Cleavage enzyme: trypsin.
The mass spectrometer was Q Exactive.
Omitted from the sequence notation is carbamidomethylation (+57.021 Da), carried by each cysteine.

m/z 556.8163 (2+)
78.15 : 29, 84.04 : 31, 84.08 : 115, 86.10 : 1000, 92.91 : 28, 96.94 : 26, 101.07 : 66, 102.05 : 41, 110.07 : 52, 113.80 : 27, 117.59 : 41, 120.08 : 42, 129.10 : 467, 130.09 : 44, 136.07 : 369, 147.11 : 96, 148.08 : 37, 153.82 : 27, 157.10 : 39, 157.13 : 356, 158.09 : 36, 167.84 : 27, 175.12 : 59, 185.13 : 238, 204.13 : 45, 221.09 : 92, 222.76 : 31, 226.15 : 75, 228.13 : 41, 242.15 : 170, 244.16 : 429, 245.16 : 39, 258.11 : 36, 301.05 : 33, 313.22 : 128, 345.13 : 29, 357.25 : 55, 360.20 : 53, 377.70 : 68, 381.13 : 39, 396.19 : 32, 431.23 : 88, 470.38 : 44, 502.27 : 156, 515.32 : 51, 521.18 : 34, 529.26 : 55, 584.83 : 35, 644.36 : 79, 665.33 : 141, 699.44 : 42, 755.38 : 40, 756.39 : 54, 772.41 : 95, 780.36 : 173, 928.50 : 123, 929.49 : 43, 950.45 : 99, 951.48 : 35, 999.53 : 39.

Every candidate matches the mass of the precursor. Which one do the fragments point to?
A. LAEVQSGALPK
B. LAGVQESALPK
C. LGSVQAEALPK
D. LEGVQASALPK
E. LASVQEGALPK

Candidate B. How many b and y ions does each candidate match? 7 for A, 11 for B, 5 for C, 6 for D and 7 for E.

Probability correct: 99%
Ions assigned: imm(E-H2O) 84.04, imm(K-NH3) 84.08, imm(L/I) 86.10, imm(Q) 101.07, imm(E) 102.05, y_1-H2O 129.10, y_1-NH3 130.09, y_1 147.11, int. GV 157.10, a_2 157.13, b_2 185.13, y_2-H2O 226.15, int. VQ 228.13, b_3 242.15, y_2 244.16, int. QE 258.11, y_3 357.25, y_7-H2O++ 377.70, y_5 515.32, y_6 644.36, y_7-NH3 755.38, b_8 756.39, y_7 772.41, y_9 928.50, y_10 999.53
Probable second peptide in the scan: YGIDYAAGQR [z=2] - y_1 175.12, b_2 221.09, y_3 360.20, y_4 431.23, y_5 502.27, y_6 665.33, y_7 780.36